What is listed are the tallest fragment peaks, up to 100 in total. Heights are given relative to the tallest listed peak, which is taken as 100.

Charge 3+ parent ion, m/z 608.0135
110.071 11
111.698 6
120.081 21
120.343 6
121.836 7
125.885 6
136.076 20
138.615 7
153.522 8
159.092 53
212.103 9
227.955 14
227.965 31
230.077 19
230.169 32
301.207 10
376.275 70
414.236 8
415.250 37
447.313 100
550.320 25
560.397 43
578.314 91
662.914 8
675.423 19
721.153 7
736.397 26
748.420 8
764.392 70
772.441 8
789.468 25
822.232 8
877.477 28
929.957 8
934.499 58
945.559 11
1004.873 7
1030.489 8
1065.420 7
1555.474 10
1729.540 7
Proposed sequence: [TMT6plex]-ANYWLGVNDLAK[TMT6plex] (very high, 99%)
Mods: a TMT 6/10/11-plex tag on the N-terminus and a TMT 6/10/11-plex tag on K12 | Molecular formula: C79[13C]8H134N18[15N]2O22 | Calculated monoisotopic mass: 1821.0191 Da | Error: -0.2 ppm | Intensity explained: 78% | Cleavages seen: 11 of 11 | Taxon: Drosophila melanogaster
Fragment assignments:
- y2, 447.313
- b3, 578.314
- y1, 376.275
- b4, 764.392
- b6, 934.499
- W immonium, 159.092
- y3, 560.397
- b2, 415.250
- tag ion, 230.169
- b5, 877.477
- a4, 736.397
- a3, 550.320
- y5, 789.468
- Y immonium, 136.076
- y4, 675.423
- int(ND), 230.077
- y7, 945.559
- b1, 301.207
- y5-NH3, 772.441

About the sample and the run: This one is from Drosophila melanogaster. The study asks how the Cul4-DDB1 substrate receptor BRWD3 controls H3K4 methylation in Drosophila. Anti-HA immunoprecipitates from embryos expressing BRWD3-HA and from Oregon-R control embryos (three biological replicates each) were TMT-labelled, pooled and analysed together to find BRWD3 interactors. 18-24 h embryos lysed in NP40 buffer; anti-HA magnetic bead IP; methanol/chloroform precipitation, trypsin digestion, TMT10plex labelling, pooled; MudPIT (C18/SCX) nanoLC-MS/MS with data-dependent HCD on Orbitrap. Experimental condition: material: embryos; time: 18-24 h after egg laying; extract: anti-HA immunoprecipitation; mixed conditions: BRWD3-HA IP and Oregon-R control IP, 3 replicates each. Proteolytic enzyme: trypsin. MS2 spectra: HCD, acquired on Orbitrap Fusion.